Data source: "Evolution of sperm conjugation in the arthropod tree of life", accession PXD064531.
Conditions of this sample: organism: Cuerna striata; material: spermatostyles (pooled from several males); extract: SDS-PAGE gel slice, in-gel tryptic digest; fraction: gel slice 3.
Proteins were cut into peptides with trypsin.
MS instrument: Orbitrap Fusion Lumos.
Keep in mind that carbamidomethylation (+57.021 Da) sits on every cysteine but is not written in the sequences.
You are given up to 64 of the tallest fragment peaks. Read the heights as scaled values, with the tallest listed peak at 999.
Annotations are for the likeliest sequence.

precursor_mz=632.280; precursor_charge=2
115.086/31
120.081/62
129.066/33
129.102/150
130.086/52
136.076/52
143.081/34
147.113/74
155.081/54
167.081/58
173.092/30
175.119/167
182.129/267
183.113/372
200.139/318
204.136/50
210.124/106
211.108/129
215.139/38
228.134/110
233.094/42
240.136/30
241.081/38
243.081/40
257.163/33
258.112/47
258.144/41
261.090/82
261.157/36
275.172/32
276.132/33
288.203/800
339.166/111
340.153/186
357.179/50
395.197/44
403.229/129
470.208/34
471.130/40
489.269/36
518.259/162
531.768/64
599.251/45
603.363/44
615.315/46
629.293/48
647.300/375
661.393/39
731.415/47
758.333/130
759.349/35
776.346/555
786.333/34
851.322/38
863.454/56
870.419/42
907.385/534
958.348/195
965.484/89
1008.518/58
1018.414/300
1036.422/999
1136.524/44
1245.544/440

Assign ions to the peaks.
1036.422 -> y8+, 288.203 -> y2+, 776.346 -> y6+, 907.385 -> y7+, 647.300 -> y5+, 200.139 -> a2+, 1018.414 -> y8-H2O+, 958.348 -> b8-H2O+, 340.153 -> b3-NH3+, 175.119 -> y1+, 518.259 -> y4+, 758.333 -> y6-H2O+, 211.108 -> b2-NH3+, 403.229 -> y3+, 339.166 -> b3-H2O+, 228.134 -> b2+, 210.124 -> b2-H2O+, 261.090 -> int. EM, 357.179 -> b3+, 629.293 -> y5-H2O+, 599.251 -> b5-H2O+, 233.094 -> int. EM-CO, 243.081 -> int. EM-H2O, 470.208 -> b4-H2O+

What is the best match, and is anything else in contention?
QVEMEEDDLR (secure)

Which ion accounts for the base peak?
m/z 1036.422 represents y8+, namely the last 8 residues (EMEEDDLR), charge 1+.

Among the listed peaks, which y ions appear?
y1, y2, y3, y4, y5, y6, y7 and y8.

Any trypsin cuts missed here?
None.

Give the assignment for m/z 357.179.
m/z 357.179 is due to b3+, that is, the first 3 residues (QVE), charge 1+.